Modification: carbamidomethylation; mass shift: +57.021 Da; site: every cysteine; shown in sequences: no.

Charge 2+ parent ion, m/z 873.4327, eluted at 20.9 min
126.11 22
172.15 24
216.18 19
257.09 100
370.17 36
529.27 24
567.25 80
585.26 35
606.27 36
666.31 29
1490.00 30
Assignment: [Formyl]-NNLNTVETLLSENEK
Assignment confidence: 40%
Other candidates: nothing close
Neutral mass: 1744.851 Da
Fragment annotation: 606.27 (y5), 257.09 (b2), 370.17 (b3), 585.26 (b5), 567.25 (b5-H2O), 666.31 (b6-H2O)

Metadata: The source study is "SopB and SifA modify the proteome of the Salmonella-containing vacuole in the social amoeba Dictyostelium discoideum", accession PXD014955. Organisms in this study: Dictyostelium discoideum and Salmonella enterica subsp. enterica serovar Typhimurium str. 14028S. Experimental condition: fraction: gel slice 1. Enzyme used for proteolysis: trypsin. Fragmentation: HCD; instrument: Q Exactive.